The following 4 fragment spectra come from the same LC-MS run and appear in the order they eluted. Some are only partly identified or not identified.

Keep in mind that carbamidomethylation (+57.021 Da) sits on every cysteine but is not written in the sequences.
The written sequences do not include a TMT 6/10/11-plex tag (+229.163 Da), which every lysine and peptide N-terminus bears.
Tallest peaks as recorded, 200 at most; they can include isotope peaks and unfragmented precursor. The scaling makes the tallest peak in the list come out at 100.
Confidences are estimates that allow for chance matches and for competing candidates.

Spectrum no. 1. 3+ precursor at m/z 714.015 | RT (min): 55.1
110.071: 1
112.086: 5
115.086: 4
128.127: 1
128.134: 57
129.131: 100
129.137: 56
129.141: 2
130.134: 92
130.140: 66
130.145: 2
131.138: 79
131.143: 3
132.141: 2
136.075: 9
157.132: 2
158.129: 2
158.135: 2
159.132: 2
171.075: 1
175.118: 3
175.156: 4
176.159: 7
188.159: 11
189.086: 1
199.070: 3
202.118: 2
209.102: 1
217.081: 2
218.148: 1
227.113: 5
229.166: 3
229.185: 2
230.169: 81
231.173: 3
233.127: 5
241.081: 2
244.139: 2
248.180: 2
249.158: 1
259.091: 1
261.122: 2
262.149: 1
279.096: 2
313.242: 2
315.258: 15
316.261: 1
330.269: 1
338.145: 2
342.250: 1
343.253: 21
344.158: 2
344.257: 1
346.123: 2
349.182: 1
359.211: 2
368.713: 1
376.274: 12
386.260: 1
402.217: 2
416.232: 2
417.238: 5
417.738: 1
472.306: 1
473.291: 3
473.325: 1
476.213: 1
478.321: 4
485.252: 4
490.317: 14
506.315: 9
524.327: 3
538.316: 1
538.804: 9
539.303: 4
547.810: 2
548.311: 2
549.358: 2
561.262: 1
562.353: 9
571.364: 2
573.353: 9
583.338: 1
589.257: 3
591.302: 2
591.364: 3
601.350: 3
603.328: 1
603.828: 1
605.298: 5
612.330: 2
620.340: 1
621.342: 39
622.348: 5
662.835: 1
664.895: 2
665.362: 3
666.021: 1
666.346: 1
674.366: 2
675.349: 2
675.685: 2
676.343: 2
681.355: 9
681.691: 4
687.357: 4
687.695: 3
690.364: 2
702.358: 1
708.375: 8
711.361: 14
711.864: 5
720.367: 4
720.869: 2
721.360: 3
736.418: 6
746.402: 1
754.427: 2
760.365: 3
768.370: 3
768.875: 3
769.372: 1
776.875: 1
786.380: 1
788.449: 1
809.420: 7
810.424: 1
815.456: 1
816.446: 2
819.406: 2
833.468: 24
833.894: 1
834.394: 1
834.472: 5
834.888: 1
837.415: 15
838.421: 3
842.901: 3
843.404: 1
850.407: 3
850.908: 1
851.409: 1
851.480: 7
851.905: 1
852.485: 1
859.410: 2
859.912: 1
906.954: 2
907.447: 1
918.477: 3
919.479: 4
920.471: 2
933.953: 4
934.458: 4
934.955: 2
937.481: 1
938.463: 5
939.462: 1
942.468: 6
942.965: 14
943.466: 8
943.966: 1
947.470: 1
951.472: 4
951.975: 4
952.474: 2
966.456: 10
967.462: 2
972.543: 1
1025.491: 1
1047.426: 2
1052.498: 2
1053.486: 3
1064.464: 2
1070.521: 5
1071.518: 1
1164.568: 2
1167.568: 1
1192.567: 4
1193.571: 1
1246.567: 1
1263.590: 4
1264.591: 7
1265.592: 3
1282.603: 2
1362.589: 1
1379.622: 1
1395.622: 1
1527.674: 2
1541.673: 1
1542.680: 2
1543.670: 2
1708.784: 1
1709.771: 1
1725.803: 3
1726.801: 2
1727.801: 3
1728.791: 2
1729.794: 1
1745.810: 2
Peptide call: LYN[Deamidated]S[Phospho]EESRPYTNK
Conf.: 90%
Molecular formula: C85[13C]8H145N20[15N]2O33P
Calculated mass: 2139.0291 Da
Intensity explained: 69%
Peak annotations:
* 376.274 = y(1)
* 490.317 = y(2)
* 591.364 = y(3)
* 754.427 = y(4)
* 851.480 = y(5)
* 547.810 = y(7)++
* 612.330 = y(8)++
* 343.253 = b(1)
* 506.315 = b(2)
* 621.342 = b(3)
* 472.306 = y(2)-H2O
* 473.291 = y(2)-NH3
* 573.353 = y(3)-H2O
* 736.418 = y(4)-H2O
* 368.713 = y(4)-H2O++
* 833.468 = y(5)-H2O
* 417.238 = y(5)-H2O++
* 538.804 = y(7)-H2O++
* 711.361 = y(10)-H3PO4++
* 850.407 = y(12)-H3PO4++
* 603.328 = b(3)-H2O
* 690.364 = b(4)-H3PO4
* 819.406 = b(5)-H3PO4
* 776.875 = b(11)-H3PO4++
* 833.894 = b(12)-H3PO4++
* 315.258 = a(1)
* 478.321 = a(2)
* 681.355 = p-H3PO4+++
* 1070.521 = p++
* 346.123 = internal-EES
* 476.213 = internal-PYTN
* 112.086 = immonium R-NH3
* 136.075 = immonium Y
* 230.169 = intact tag
* 128.127 = tag reporter
* 128.134 = tag reporter
* 129.131 = tag reporter
* 129.137 = tag reporter
* 129.141 = tag reporter
* 130.134 = tag reporter
* 130.140 = tag reporter
* 130.145 = tag reporter
* 131.138 = tag reporter
* 131.143 = tag reporter
* 132.141 = tag reporter 13C
* 231.173 = intact tag 13C
* 316.261 = a(1) 13C
* 344.257 = b(1) 13C
* 417.738 = y(5)-H2O++ 13C
* 539.303 = y(7)-H2O++ 13C
* 548.311 = y(7)++ 13C
* 622.348 = b(3) 13C
* 681.691 = p-H3PO4+++ 13C
* 711.864 = y(10)-H3PO4++ 13C
* 834.394 = b(12)-H3PO4++ 13C
* 834.472 = y(5)-H2O 13C
* 850.908 = y(12)-H3PO4++ 13C
* 851.409 = y(12)-H3PO4++ 13C2
* 851.905 = y(12)-H3PO4++ 13C3
* 852.485 = y(5) 13C

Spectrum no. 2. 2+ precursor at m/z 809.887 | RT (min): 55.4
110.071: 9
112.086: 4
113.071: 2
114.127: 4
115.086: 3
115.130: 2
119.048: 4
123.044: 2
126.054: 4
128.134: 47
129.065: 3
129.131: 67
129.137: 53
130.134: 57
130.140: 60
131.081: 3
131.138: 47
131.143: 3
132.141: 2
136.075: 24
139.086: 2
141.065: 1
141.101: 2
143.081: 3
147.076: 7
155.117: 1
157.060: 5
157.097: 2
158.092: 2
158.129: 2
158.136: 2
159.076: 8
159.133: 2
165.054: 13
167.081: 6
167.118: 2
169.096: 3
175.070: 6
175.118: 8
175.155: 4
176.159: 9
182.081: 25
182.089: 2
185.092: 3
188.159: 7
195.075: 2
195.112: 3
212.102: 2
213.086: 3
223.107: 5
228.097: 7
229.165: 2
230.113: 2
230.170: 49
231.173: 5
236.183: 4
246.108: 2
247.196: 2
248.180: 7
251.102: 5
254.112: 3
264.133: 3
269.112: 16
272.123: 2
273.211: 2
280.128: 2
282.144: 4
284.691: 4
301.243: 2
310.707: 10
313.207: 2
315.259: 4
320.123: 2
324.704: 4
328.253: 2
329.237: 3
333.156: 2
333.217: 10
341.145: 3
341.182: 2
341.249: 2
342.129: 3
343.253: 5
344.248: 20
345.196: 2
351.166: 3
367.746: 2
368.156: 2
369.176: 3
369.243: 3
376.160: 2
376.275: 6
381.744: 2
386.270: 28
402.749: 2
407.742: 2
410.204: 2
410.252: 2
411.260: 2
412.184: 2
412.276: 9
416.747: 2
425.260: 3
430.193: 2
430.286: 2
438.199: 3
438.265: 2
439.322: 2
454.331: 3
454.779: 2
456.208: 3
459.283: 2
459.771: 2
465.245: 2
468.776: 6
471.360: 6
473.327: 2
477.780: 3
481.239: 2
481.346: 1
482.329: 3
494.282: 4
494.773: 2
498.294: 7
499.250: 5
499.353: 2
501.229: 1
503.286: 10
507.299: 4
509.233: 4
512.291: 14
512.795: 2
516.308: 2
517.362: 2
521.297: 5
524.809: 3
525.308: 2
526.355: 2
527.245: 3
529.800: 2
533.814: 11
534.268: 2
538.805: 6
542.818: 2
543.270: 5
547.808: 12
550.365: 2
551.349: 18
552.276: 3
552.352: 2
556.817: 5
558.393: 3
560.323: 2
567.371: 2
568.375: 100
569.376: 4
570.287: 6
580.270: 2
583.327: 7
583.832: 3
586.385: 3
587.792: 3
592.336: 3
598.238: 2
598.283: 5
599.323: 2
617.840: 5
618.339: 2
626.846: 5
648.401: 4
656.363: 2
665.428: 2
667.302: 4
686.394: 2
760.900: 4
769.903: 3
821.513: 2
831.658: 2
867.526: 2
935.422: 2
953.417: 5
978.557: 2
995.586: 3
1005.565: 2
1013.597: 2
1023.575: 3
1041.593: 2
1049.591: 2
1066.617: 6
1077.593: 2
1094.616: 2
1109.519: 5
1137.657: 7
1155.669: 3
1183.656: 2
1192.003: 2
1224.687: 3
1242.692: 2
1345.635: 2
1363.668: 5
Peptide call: RLS[Phospho]PPSSSAASSY
Conf.: 95%
Molecular formula: C63[13C]4H109N17[15N]O26P
Calculated mass: 1617.7603 Da
Intensity explained: 58%
Peak annotations:
* 182.081 = y(1)
* 269.112 = y(2)
* 953.417 = y(10)
* 386.270 = b(1)
* 499.353 = b(2)
* 251.102 = y(2)-H2O
* 481.346 = b(2)-H2O
* 482.329 = b(2)-NH3
* 568.375 = b(3)-H3PO4
* 665.428 = b(4)-H3PO4
* 425.260 = b(6)-H3PO4++
* 465.245 = b(6)-H2O++
* 468.776 = b(7)-H3PO4++
* 1023.575 = b(8)-H3PO4
* 512.291 = b(8)-H3PO4++
* 552.276 = b(8)-H2O++
* 1094.616 = b(9)-H3PO4
* 547.808 = b(9)-H3PO4++
* 587.792 = b(9)-H2O++
* 583.327 = b(10)-H3PO4++
* 626.846 = b(11)-H3PO4++
* 471.360 = a(2)
* 760.900 = p-H3PO4++
* 212.102 = internal-SAA-H2O
* 228.097 = internal-SSA-H2O
* 230.113 = internal-SAA
* 246.108 = internal-SSA
* 254.112 = internal-PSS-H2O
* 264.133 = internal-PPS-H2O
* 272.123 = internal-PSS
* 282.144 = internal-PPS
* 369.176 = internal-PPSS
* 430.193 = internal-PSSSA
* 456.208 = internal-PPSSS
* 501.229 = internal-PSSSAA
* 527.245 = internal-PPSSSA
* 112.086 = immonium R-NH3
* 136.075 = immonium Y
* 230.170 = intact tag
* 128.134 = tag reporter
* 129.131 = tag reporter
* 129.137 = tag reporter
* 130.134 = tag reporter
* 130.140 = tag reporter
* 131.138 = tag reporter
* 131.143 = tag reporter
* 132.141 = tag reporter 13C
* 231.173 = intact tag 13C
* 512.795 = b(8)-H3PO4++ 13C
* 569.376 = b(3)-H3PO4 13C
* 583.832 = b(10)-H3PO4++ 13C

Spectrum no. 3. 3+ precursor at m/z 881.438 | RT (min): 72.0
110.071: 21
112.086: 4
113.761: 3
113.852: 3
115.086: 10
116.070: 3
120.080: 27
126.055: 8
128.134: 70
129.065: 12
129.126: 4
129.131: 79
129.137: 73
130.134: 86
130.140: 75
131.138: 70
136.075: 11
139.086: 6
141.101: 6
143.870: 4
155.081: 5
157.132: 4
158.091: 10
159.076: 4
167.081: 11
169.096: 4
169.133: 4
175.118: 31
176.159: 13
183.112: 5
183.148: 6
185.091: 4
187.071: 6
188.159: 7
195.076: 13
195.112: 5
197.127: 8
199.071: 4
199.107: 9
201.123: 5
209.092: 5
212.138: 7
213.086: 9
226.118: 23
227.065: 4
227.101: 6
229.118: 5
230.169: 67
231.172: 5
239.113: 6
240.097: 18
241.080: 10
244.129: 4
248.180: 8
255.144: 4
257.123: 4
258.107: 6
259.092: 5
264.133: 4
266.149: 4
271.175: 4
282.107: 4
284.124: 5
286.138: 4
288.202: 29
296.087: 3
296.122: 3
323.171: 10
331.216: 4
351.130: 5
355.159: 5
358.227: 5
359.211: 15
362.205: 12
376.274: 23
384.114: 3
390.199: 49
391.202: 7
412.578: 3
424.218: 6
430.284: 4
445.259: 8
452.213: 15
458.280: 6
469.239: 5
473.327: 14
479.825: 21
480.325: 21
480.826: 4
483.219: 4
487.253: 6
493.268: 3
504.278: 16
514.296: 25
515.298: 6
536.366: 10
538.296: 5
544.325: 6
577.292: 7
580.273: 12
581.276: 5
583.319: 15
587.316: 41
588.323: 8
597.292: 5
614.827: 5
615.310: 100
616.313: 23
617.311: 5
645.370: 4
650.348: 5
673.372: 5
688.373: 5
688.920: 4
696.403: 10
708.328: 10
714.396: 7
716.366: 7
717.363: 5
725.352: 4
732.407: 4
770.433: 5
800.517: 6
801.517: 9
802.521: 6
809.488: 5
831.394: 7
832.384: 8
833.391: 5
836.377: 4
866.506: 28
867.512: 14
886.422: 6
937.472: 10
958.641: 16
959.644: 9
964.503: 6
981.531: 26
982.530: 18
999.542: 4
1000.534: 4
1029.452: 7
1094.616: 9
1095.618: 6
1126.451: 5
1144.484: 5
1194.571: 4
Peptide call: CPQPPQEQQQLN[Deamidated]GLIS[Phospho]PELR
Conf.: 90%
Molecular formula: C107[13C]4H182N30[15N]O39PS
Calculated mass: 2641.2774 Da
Intensity explained: 60%
Peak annotations:
* 175.118 = y(1)
* 288.202 = y(2)
* 514.296 = y(4)
* 390.199 = b(1)
* 487.253 = b(2)
* 615.310 = b(3)
* 937.472 = b(6)
* 1194.571 = b(8)
* 158.091 = y(1)-NH3
* 271.175 = y(2)-NH3
* 583.319 = y(5)-H3PO4
* 696.403 = y(6)-H3PO4
* 809.488 = y(7)-H3PO4
* 866.506 = y(8)-H3PO4
* 981.531 = y(9)-H3PO4
* 1094.616 = y(10)-H3PO4
* 469.239 = b(2)-H2O
* 362.205 = a(1)
* 587.316 = a(3)
* 286.138 = internal-LN[Deamidated]G
* 323.171 = internal-PQP
* 355.159 = internal-PQE
* 452.213 = internal-PPQE
* 483.219 = internal-PQEQ
* 580.273 = internal-PPQEQ
* 708.328 = internal-PPQEQQ
* 112.086 = immonium R-NH3
* 230.169 = intact tag
* 128.134 = tag reporter
* 129.126 = tag reporter
* 129.131 = tag reporter
* 129.137 = tag reporter
* 130.134 = tag reporter
* 130.140 = tag reporter
* 131.138 = tag reporter
* 231.172 = intact tag 13C
* 391.202 = b(1) 13C
* 515.298 = y(4) 13C
* 581.276 = internal-PPQEQ 13C
* 588.323 = a(3) 13C
* 616.313 = b(3) 13C
* 617.311 = b(3) 13C2
* 867.512 = y(8)-H3PO4 13C
* 982.530 = y(9)-H3PO4 13C
* 1095.618 = y(10)-H3PO4 13C

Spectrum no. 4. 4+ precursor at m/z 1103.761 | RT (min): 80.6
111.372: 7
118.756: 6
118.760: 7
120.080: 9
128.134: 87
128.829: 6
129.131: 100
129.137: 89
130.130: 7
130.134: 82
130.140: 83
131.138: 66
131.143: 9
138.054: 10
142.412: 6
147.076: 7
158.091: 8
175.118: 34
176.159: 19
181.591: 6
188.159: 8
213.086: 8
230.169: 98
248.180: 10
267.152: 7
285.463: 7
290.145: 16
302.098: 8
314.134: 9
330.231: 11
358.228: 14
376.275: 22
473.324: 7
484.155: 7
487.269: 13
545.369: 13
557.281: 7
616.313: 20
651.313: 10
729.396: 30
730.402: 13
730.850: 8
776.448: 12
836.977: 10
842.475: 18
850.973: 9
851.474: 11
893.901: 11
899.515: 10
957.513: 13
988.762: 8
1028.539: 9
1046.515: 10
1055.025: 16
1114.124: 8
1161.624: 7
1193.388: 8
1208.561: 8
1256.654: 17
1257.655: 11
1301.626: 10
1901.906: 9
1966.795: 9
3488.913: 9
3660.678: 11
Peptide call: QEELLGELDSKPDT[Phospho]VIAN[Deamidated]GEDT[Phospho]TSSEEEKEDR
Conf.: 20%
Close rivals: QEELLGELDSKPDTVIANGEDTTS[Phospho]S[Phospho]EEEKEDR picked at isotope +1 10%; QEELLGELDSKPDT[Phospho]VIANGEDTTSS[Phospho]EEEKEDR picked at isotope +1 10%; QEELLGELDSKPDTVIANGEDT[Phospho]TSS[Phospho]EEEKEDR picked at isotope +1 5%
Peak annotations (first sequence):
* 175.118 = y(1)
* 290.145 = y(2)
* 776.448 = y(4)
* 358.228 = b(1)
* 487.269 = b(2)
* 616.313 = b(3)
* 729.396 = b(4)
* 842.475 = b(5)
* 1028.539 = b(7)
* 1256.654 = b(9)
* 850.973 = b(11)++
* 158.091 = y(1)-NH3
* 330.231 = a(1)
* 302.098 = internal-N[Deamidated]GE
* 230.169 = intact tag
* 128.134 = tag reporter
* 129.131 = tag reporter
* 129.137 = tag reporter
* 130.130 = tag reporter
* 130.134 = tag reporter
* 130.140 = tag reporter
* 131.138 = tag reporter
* 131.143 = tag reporter
* 730.402 = b(4) 13C
* 851.474 = b(11)++ 13C
* 1257.655 = b(9) 13C

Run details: Organism: Homo sapiens. Sample details: strain: KKU-100; material: biliary tract cancer cells; extract: IMAC phosphopeptide enrichment. Digestion of the proteins employed trypsin. MS used: Q Exactive.